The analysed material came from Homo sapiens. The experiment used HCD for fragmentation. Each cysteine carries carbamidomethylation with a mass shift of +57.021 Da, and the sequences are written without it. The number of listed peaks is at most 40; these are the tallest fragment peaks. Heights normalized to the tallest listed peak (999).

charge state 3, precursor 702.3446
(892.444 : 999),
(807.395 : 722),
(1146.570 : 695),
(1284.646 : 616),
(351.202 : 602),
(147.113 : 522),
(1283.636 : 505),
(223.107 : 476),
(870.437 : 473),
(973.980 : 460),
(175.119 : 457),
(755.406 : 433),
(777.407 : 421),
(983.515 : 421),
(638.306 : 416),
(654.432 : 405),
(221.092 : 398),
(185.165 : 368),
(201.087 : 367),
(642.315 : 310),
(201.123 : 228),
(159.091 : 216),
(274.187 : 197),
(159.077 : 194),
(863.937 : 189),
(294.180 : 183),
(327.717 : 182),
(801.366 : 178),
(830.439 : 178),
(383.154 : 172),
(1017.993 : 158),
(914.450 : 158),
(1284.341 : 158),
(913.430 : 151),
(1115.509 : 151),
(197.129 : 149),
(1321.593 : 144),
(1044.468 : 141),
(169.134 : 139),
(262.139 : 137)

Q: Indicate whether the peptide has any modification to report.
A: None to report.

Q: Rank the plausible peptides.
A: ASYGLCGIHYIDAGYLGFK (0.99)

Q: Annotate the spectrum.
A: 147.11: y1; 159.08: b2; 221.09: internal YG; 294.18: y2; 351.20: y3; 642.32: y11++; 755.41: y7; 807.40: y14++; 863.94: y15++; 870.44: y8; 892.44: y16++; 973.98: y17++; 983.52: y9; 1146.57: y10; 1283.64: y11; 1284.65: y11 isotope

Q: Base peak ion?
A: m/z: 892.444 | Ion: y16++ | Description: the last 16 residues (GLCGIHYIDAGYLGFK), charge 2+

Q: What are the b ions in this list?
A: b2.

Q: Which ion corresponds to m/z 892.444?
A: The ion y16++ accounts for m/z 892.444: the last 16 residues (GLCGIHYIDAGYLGFK), charge 2+.